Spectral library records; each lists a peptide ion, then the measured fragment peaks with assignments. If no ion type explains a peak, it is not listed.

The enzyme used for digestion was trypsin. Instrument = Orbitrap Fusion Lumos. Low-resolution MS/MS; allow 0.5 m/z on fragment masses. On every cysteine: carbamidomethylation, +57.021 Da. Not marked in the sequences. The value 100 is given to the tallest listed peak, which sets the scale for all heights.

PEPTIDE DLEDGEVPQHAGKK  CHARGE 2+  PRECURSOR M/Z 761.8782
110.07; 4 (immonium H)
147.18; 5 (y(1))
201.17; 85 (a(2))
229.14; 31 (b(2))
383.16; 8 (y(7)^2)
403.24; 18 (y(4))
473.14; 4 (b(4))
530.21; 9 (b(5))
540.19; 14 (y(5))
659.20; 7 (b(6))
747.47; 7 (y(7)-H2O)
758.34; 6 (b(7))
765.40; 100 (y(7))
864.57; 23 (y(8))
865.38; 3 (y(8) M+1)
Certainty: 0.99

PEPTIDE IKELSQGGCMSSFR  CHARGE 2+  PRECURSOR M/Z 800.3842
175.12; 28 (y(1))
224.20; 8 (b(2)-H2O)
225.23; 9 (b(2)-NH3)
242.30; 62 (b(2))
305.19; 12 (y(2)-NH3)
353.23; 49 (b(3)-H2O)
371.24; 74 (b(3))
392.19; 8 (y(3)-NH3)
409.22; 14 (y(3))
456.28; 12 (a(4))
484.23; 23 (b(4))
496.32; 22 (y(4))
558.69; 7 (y(10)^2)
627.21; 19 (y(5))
743.86; 60 (y(13)^2)
787.22; 26 (y(6))
844.24; 57 (y(7))
901.30; 100 (y(8))
1029.25; 11 (y(9))
1229.67; 9 (y(11))
1358.65; 11 (y(12))
Certainty: 0.99

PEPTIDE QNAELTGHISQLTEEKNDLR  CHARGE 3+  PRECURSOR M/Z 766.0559
101.06; 9 (a(1))
110.13; 22 (immonium H)
175.19; 12 (y(1))
215.08; 7 (a(2))
225.08; 9 (b(2)-H2O)
226.07; 18 (b(2)-NH3)
243.12; 14 (b(2))
288.21; 100 (y(2))
296.18; 27 (b(3)-H2O)
314.17; 7 (b(3))
403.37; 10 (y(3))
425.21; 9 (b(4)-H2O)
426.14; 23 (b(4)-NH3 or b(8)^2)
517.30; 14 (y(4))
645.31; 16 (y(5))
646.29; 6 (y(5) M+1)
696.29; 8 (b(7)-H2O)
723.65; 14 (y(12)^2 or y(19)^3)
774.41; 14 (y(6))
820.76; 22 (y(14)^2)
833.39; 6 (b(8)-H2O)
834.34; 12 (b(8)-NH3)
903.45; 11 (y(7))
927.85; 12 (y(16)^2)
Certainty: 0.99

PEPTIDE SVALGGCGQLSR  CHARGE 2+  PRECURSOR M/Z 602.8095
157.07; 16 (y(1)-H2O)
159.08; 43 (a(2))
175.17; 6 (y(1))
187.09; 40 (b(2))
258.16; 40 (b(3))
262.15; 6 (y(2))
343.23; 3 (a(4))
360.61; 2 (y(6)^2)
375.22; 5 (y(3))
474.30; 3 (y(9)^2)
560.30; 12 (y(5))
720.30; 9 (y(6))
777.32; 20 (y(7))
817.36; 5 (y(8)-NH3)
834.40; 100 (y(8))
947.47; 15 (y(9))
1018.44; 3 (y(10))
Certainty: 0.99